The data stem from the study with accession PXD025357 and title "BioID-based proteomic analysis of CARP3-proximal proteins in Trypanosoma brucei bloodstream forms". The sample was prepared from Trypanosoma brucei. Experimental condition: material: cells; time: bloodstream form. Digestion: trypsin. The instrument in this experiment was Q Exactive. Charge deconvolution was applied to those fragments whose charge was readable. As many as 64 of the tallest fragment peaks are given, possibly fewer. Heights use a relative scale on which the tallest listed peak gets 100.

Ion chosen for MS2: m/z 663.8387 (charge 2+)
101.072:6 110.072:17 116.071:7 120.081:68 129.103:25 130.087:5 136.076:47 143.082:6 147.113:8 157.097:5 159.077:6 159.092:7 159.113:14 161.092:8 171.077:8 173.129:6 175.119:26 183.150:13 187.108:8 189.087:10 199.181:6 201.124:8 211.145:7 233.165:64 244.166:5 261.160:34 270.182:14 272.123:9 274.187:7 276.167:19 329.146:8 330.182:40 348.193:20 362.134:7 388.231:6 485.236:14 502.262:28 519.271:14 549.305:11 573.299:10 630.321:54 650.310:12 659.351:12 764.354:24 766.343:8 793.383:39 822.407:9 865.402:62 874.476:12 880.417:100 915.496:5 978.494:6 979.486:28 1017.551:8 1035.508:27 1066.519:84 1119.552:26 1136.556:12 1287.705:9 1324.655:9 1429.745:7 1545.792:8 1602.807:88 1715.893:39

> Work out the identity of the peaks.
880.42,y8
1066.52,y10
120.08,F immonium
233.17,a2
630.32,y6
136.08,Y immonium
330.18,b3-H2O
793.38,y7
261.16,b2
979.49,y9
502.26,y4
175.12,y1
348.19,b3
276.17,y2
159.11,int(SV-CO)
485.24,y4-NH3
573.30,y5
201.12,int(LS)
187.11,int(SV)
173.13,int(LS-CO)

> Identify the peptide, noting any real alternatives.
FLSVSYGAPETR - 99%